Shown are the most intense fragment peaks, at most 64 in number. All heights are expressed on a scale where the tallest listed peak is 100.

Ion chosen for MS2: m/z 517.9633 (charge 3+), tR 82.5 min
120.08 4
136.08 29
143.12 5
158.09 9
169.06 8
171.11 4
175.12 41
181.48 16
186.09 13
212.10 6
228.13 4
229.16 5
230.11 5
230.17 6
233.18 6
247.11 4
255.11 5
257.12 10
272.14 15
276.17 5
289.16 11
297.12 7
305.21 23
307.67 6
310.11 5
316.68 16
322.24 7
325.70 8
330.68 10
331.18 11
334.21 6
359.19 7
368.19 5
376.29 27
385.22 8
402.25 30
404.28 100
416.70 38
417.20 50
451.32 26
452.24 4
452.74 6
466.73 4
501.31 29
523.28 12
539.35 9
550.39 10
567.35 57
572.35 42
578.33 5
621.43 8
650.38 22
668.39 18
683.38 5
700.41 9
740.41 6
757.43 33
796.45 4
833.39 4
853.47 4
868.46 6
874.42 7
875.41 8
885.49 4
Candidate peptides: {"(tmtpro)-W(diox)HGDVAVK(tmtpro)": "40%"}
Ion assignments: 305.21 (intact tag) | 330.68 (b2++) | 359.19 (b3++) | 416.70 (b4++) | 451.32 (y1) | 523.28 (b1) | 550.39 (y2) | 621.43 (y3)

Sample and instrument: Species listed for the study: Homo sapiens and Mus musculus. Sample details: run type: fraction series; material: hippocampus; tmt channels: wild type and Crbn knockout mice (4 each); fraction: 14. Enzyme used for proteolysis: trypsin. Run on Orbitrap Eclipse, fragmented with HCD.